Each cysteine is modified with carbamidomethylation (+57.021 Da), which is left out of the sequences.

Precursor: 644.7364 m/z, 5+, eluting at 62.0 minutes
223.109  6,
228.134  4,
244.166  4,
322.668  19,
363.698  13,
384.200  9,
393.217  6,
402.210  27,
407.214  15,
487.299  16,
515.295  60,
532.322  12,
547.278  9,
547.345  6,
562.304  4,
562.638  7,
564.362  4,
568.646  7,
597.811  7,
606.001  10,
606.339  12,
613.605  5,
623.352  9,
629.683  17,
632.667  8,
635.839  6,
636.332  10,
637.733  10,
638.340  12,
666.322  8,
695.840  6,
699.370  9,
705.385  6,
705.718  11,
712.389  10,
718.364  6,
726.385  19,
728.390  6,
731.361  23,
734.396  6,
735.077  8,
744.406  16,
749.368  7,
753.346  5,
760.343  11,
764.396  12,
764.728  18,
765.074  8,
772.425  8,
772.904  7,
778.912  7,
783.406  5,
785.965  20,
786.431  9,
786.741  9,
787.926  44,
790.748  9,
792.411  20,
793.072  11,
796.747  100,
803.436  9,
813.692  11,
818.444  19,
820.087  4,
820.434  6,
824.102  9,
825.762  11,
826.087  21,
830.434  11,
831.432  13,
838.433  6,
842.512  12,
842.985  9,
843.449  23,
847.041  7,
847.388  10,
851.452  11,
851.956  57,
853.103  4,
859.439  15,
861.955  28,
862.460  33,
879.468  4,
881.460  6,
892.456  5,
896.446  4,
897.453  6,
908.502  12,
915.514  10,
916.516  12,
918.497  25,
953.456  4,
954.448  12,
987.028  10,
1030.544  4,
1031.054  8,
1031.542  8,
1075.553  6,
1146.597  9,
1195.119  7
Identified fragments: {"547.278": "y3 +WWR", "322.668": "y4 2+ +P", "731.361": "y5 +S", "818.444": "y14 2+", "861.955": "y15 2+ +S", "918.497": "y16 2+ +L", "987.028": "y17 2+ +H", "1030.544": "y18 2+ +S", "764.396": "y21 3+ +GSS", "796.747": "y22 3+ +P", "825.762": "y23 3+ +S", "859.439": "y24 3+ +T", "402.210": "b4", "515.295": "b5 +L", "744.406": "b7 +QT", "831.432": "b8 +S", "734.396": "b22 3+", "792.411": "b24 3+ +SS", "384.200": "b4-H2O", "726.385": "b7-H2O", "363.698": "b7-H2O 2+", "407.214": "b8-H2O 2+", "487.299": "a5", "803.436": "a8", "764.728": "y21 3+ M+1", "862.460": "y15 2+ M+1", "1031.054": "y18 2+ M+1"}
Best match: RASSLQTSPGSSSHLSPRPPLGSSLSPWWR isolated at M+1
Chance of being right: 90%
Molecular formula: C141H220N44O43 | Monoisotopic mass: 3217.6381 Da | Backbone bonds with an ion: 16 of 29 | Protein: Lysine-specific demethylase 2B (KDM2B, Q8NHM5) | Position in protein: 817-846 | Species: Homo sapiens | Stretches of unproven order: R1-S4, G10-S12, P17-G22, W28-R30

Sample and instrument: Taxon: Homo sapiens. Experimental condition: strain: U2OS; treatment: untreated; time: 0 h; extract: His10-SUMO-2 conjugate purification (denaturing). Cleaved with trypsin. For these spectra the fragmentation method was HCD.